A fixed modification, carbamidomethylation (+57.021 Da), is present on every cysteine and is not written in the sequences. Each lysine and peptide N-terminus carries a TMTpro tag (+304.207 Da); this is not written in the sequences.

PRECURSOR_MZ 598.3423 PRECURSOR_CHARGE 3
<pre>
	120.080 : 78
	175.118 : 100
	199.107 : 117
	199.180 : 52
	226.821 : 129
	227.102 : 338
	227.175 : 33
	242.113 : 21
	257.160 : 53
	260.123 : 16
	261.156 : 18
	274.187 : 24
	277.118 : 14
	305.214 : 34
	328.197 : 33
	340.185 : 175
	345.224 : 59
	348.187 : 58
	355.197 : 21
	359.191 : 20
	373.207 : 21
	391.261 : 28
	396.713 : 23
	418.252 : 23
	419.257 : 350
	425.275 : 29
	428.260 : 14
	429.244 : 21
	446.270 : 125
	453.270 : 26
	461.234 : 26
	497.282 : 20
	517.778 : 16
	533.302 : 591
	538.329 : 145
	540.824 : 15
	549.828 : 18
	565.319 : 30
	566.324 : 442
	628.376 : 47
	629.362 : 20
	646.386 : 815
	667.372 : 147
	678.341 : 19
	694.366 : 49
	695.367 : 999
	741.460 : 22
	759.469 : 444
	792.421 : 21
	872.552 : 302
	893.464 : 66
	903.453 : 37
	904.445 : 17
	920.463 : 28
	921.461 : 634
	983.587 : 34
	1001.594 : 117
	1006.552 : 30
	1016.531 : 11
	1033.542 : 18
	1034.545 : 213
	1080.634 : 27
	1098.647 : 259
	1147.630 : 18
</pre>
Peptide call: NFEPELILSTAVR
Match confidence: very strong
Mods: only the fixed ones; Theoretical neutral mass: 1792.0055 Da; Matched intensity: 93%; Cleavages seen: 12 of 12; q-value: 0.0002; Protein match: histidine kinase (Bd3750, Q6MH15); Species: Bdellovibrio bacteriovorus; Measured neutral mass: 1792.005 Da; Residues whose order the peaks leave open: none
What each peak is:
<pre>
	120.080 : 78 <immonium F>
	175.118 : 100 <y1>
	199.107 : 117 <EP-CO internal>
	199.180 : 52 <LI-CO internal>
	226.821 : 129 <n/a>
	227.102 : 338 <EP internal>
	227.175 : 33 <LI internal>
	242.113 : 21 <STA-H2O internal>
	257.160 : 53 <y2-NH3>
	260.123 : 16 <STA internal>
	261.156 : 18 <n/a>
	274.187 : 24 <y2>
	277.118 : 14 <FE internal>
	305.214 : 34 <whole tag>
	328.197 : 33 <y3-NH3>
	340.185 : 175 <PEL internal>
	345.224 : 59 <y3>
	348.187 : 58 <n/a>
	355.197 : 21 <n/a>
	359.191 : 20 <STAV internal>
	373.207 : 21 <LSTA internal>
	391.261 : 28 <a1>
	396.713 : 23 <n/a>
	418.252 : 23 <n/a>
	419.257 : 350 <b1>
	425.275 : 29 <n/a>
	428.260 : 14 <y4-H2O>
	429.244 : 21 <y4-NH3>
	446.270 : 125 <y4>
	453.270 : 26 <PELI internal>
	461.234 : 26 <n/a>
	497.282 : 20 <n/a>
	517.778 : 16 <n/a>
	533.302 : 591 <y5>
	538.329 : 145 <a2>
	540.824 : 15 <y10-H2O++>
	549.828 : 18 <y10++>
	565.319 : 30 <n/a>
	566.324 : 442 <b2>
	628.376 : 47 <y6-H2O>
	629.362 : 20 <y6-NH3>
	646.386 : 815 <y6>
	667.372 : 147 <a3>
	678.341 : 19 <b3-NH3>
	694.366 : 49 <n/a>
	695.367 : 999 <b3>
	741.460 : 22 <y7-H2O>
	759.469 : 444 <y7>
	792.421 : 21 <b4>
	872.552 : 302 <y8>
	893.464 : 66 <a5>
	903.453 : 37 <b5-H2O>
	904.445 : 17 <n/a>
	920.463 : 28 <n/a>
	921.461 : 634 <b5>
	983.587 : 34 <y9-H2O>
	1001.594 : 117 <y9>
	1006.552 : 30 <a6>
	1016.531 : 11 <b6-H2O>
	1033.542 : 18 <n/a>
	1034.545 : 213 <b6>
	1080.634 : 27 <y10-H2O>
	1098.647 : 259 <y10>
	1147.630 : 18 <b7>
</pre>

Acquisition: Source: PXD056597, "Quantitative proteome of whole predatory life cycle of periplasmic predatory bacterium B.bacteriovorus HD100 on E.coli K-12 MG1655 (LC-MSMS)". The sample originates from Bdellovibrio bacteriovorus HD100. Sample details: strain: HD100 and K-12 MG1655; material: cell pellet; genotype: wild type; medium: Ca/HEPES buffer. Protease used: trypsin. The experiment used Orbitrap Fusion Lumos as its mass spectrometer.